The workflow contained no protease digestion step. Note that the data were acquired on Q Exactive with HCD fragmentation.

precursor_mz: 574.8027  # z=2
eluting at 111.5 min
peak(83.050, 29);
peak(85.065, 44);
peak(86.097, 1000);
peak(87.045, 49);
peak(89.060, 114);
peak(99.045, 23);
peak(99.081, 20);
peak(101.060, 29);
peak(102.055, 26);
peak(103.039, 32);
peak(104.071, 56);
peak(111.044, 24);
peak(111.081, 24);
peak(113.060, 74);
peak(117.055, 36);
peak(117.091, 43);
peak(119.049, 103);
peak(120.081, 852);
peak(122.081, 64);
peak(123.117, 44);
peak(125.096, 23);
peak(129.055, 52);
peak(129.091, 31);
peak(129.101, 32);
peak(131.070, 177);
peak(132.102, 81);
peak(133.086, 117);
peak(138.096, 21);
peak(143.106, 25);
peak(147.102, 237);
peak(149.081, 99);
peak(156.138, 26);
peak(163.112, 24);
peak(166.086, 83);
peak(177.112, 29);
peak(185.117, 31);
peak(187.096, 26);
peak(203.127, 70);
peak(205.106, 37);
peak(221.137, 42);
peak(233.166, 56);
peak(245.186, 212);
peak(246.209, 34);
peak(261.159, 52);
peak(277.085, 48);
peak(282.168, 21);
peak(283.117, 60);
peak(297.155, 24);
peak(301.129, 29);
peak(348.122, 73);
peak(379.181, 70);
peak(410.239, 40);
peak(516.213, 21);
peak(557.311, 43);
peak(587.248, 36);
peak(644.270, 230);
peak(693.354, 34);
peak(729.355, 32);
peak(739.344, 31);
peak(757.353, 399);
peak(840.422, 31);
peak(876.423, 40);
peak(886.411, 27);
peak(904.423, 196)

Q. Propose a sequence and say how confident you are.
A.
1) M[Oxidation]EAPAAGLFLL, 99%

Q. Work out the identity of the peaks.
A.
- y(1) +L, 132.102
- y(2) +L, 245.186
- b(2) +M[Oxidation]E, 277.085
- b(3) +A, 348.122
- b(5) +PA, 516.213
- b(6) +A, 587.248
- b(7) +G, 644.270
- b(8) +L, 757.353
- b(9) +F, 904.423
- b(8)-CH4SO, 693.354
- b(8)-H2O, 739.344
- b(9)-CH4SO, 840.422
- b(9)-H2O, 886.411
- a(8), 729.355
- a(9), 876.423
- internal-LF-CO, 233.166
- internal-LF, 261.159
- internal-PAAG, 297.155
- internal-PAAGL, 410.239
- internal-PAAGLF, 557.311
- imm. L/I, 86.097
- imm. E, 102.055
- imm. F, 120.081

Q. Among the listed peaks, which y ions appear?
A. y1 and y2.

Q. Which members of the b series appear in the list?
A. b2, b3, b5, b6, b7, b8 and b9.

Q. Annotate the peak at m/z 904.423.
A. The peak at m/z 904.423 is b(9): the first 9 residues (MEAPAAGLF), charge 1+.

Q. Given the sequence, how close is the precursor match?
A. Since the calculated m/z is 574.8046, the error works out to -3.4 ppm.